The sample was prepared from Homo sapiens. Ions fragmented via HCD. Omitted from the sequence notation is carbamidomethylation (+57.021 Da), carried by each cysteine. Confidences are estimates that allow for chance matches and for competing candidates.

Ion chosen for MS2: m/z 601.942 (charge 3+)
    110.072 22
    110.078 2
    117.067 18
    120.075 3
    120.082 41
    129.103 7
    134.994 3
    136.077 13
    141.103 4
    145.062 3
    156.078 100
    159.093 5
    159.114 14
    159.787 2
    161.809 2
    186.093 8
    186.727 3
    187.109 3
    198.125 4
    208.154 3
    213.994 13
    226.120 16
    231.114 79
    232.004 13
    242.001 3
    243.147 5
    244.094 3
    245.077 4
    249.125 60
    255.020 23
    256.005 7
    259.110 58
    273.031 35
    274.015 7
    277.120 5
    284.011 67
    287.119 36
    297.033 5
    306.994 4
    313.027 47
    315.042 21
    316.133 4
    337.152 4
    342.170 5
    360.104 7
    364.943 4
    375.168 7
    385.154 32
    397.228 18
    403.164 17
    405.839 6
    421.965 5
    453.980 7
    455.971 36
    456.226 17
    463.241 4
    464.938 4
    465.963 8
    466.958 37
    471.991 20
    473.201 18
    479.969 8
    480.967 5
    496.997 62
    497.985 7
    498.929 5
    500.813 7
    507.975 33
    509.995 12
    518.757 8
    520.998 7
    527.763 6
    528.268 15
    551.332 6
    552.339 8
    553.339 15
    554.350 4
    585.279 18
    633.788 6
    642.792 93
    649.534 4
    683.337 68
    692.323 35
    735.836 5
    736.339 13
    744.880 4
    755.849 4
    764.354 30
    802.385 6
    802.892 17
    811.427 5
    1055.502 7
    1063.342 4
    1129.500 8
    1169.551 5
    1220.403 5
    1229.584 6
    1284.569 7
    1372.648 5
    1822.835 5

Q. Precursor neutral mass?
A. The neutral mass is 1802.804 Da, from (m/z − 1.00728) × 3.

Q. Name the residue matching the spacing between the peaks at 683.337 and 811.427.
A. Spacing 128.090 -> lysine (K), residue mass 128.095.

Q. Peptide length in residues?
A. 15 residues in total.

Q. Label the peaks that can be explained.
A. 156.078 -> y1, 287.119 -> y2, 473.201 -> y3, 683.337 -> y5, 342.170 -> y5^2, 811.427 -> y6, 463.241 -> y7^2, 527.763 -> y8^2, 1169.551 -> y9, 585.279 -> y9^2, 1284.569 -> y10, 642.792 -> y10^2, 692.323 -> y11^2, 735.836 -> y12^2, 764.354 -> y13^2, 277.120 -> b2, 518.757 -> y8-H2O^2, 633.788 -> y10-H2O^2, 755.849 -> y13-NH3^2, 259.110 -> b2-H2O, 316.133 -> b3-H2O, 403.164 -> b4-H2O, 249.125 -> a2, 117.067 -> int GS-CO, 145.062 -> int GS, 159.114 -> int SV-CO, 187.109 -> int SV, 243.147 -> int NK, 244.094 -> int EN, 245.077 -> int DE, 360.104 -> int DDE, 397.228 -> int PIW, 528.268 -> int PIWM, 110.072 -> imm H, 120.082 -> imm F, 159.093 -> imm W

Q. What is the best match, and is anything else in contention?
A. {"EFGSVDDENKPIWMH": "high, 99%"}